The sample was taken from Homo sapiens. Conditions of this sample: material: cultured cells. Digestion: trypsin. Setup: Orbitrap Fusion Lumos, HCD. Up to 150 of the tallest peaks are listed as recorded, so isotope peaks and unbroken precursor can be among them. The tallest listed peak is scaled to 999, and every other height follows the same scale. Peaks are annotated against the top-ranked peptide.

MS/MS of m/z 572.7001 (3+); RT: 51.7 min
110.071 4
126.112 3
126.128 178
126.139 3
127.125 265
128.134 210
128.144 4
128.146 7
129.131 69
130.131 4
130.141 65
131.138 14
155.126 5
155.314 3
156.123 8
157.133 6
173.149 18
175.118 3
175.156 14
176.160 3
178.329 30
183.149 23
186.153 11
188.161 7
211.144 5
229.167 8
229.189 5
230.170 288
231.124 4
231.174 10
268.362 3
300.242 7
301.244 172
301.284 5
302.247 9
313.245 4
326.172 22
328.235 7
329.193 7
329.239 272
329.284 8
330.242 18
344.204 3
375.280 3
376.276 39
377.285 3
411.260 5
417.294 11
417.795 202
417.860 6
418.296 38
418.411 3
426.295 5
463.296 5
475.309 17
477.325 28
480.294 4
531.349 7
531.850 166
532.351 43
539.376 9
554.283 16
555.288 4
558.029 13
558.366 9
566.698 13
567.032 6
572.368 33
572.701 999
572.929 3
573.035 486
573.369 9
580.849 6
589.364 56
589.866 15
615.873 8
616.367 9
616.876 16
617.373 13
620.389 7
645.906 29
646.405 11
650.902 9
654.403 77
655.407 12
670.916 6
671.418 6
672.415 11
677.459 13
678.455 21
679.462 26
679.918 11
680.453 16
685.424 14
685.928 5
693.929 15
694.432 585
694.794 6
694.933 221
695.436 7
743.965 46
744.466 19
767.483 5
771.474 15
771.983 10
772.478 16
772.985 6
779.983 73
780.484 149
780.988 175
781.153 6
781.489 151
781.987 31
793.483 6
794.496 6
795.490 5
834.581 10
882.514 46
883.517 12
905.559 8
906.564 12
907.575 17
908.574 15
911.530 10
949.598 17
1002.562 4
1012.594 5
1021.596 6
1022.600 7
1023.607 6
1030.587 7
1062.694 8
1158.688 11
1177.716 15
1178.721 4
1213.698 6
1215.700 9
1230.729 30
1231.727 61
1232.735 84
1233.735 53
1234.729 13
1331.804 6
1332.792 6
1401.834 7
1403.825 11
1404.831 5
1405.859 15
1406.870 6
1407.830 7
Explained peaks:
376.276 y1
477.325 y2
834.581 y3
417.795 y3^2
475.309 y4^2
1062.694 y5
531.850 y5^2
1177.716 y6
589.364 y6^2
645.906 y7^2
694.432 y8^2
329.239 b1
426.295 b2
539.376 b3
654.403 b4
767.483 b5
882.514 b6
620.389 b7^2
670.916 b8^2
580.849 y6-17^2
685.424 y8-18^2
301.244 a1
566.698 precursor-18^3
572.701 precursor^3
183.149 internal PI-28
211.144 internal PI
326.172 internal PID
554.283 internal PIDID
230.170 cleaved tag
126.128 tag reporter
127.125 tag reporter
128.134 tag reporter
129.131 tag reporter
130.131 tag reporter
130.141 tag reporter
131.138 tag reporter
231.174 cleaved tag 13C
302.247 a1 13C
330.242 b1 13C
418.296 y3^2 13C
532.351 y5^2 13C
555.288 internal PIDID 13C
567.032 precursor-18^3 13C
573.035 precursor^3 13C
573.369 precursor^3 13C2
589.866 y6^2 13C
646.405 y7^2 13C
655.407 b4 13C
671.418 b8^2 13C
685.928 y8-18^2 13C
694.933 y8^2 13C
695.436 y8^2 13C2
883.517 b6 13C
1178.721 y6 13C
Sequence: (tmt)-VPIDIDK(tmt)TK(tmt)
Conf.: 0.99
Mods: a TMT 6/10/11-plex tag on the N-terminus, a TMT 6/10/11-plex tag on K7 and a TMT 6/10/11-plex tag on K9
Molecular formula: C70[13C]12H141N14[15N]3O21
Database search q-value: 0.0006
Protein: Nucleobindin-2 (NUCB2, P80303)
Protein's organism: Homo sapiens
Order taken from the database: none